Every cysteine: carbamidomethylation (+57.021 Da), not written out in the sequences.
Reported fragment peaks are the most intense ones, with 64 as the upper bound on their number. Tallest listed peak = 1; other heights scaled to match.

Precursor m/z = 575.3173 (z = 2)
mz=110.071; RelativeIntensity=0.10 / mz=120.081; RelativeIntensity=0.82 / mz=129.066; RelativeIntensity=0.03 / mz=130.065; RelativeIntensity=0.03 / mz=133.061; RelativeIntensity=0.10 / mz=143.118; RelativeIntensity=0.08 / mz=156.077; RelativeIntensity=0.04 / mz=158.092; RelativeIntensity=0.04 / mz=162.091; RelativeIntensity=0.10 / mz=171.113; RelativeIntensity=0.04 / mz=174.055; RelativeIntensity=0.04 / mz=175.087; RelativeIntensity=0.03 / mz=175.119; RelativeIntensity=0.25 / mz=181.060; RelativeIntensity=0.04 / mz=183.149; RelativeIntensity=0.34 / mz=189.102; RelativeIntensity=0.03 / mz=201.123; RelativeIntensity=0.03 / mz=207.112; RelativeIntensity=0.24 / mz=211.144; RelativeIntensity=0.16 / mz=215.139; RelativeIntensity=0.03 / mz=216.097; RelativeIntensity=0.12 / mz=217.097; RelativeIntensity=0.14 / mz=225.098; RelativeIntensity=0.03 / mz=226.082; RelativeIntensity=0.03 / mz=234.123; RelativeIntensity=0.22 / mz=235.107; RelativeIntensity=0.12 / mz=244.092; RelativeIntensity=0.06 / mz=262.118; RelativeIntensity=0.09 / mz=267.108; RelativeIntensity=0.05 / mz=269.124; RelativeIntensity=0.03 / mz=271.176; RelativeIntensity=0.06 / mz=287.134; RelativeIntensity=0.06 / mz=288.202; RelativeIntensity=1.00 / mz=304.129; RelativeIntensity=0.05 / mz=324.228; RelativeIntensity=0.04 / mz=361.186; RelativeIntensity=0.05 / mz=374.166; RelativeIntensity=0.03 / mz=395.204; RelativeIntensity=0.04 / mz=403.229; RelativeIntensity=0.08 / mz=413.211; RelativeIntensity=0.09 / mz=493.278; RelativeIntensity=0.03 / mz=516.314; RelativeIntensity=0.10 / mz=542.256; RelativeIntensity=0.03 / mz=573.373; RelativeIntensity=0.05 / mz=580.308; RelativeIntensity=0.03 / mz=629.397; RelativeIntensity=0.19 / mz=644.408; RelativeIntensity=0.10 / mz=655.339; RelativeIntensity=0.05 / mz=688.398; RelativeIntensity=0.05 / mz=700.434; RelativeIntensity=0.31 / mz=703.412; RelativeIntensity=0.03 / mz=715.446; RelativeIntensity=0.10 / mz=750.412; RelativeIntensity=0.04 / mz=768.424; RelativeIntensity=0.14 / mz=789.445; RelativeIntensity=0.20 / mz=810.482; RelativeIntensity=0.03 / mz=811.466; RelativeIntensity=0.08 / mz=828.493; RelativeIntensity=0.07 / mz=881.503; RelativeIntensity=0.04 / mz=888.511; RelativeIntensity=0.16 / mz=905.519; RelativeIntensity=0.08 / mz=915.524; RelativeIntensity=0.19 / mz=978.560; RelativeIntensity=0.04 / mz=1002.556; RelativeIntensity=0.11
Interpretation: FSSQALLDIR (near certain)
Elemental formula: C51H84N14O16 | Mass error: +0.9 ppm | Source protein: SFRICE_000888 (SFRICE_000888, A0A2H1V9Y0) | Organism: Spodoptera frugiperda | Order taken from the database: none
Peak labels:
- y1, 175.119
- y2, 288.202
- y3, 403.229
- y4, 516.314
- y5, 629.397
- y6, 700.434
- y7, 828.493
- y8, 915.524
- y9, 1002.556
- b2, 235.107
- y1-NH3, 158.092
- y2-NH3, 271.176
- y7-H2O, 810.482
- y7-NH3, 811.466
- b2-H2O, 217.097
- b3-H2O, 304.129
- a2, 207.112
- internal SQ, 216.097
- internal SQA-H2O, 269.124
- internal SQA, 287.134
- internal SSQA, 374.166
- imm(F), 120.081

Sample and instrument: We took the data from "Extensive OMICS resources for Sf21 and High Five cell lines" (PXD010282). The study's record names Spodoptera frugiperda and Trichoplusia ni. The sample: strain: Sf21; material: cells; extract: tryptic peptides, high pH reversed-phase prefractionated; method: MaxQuant Andromeda peak list, HCD FTMS. Enzyme: trypsin. Charge deconvolution was applied to those fragments whose charge was readable.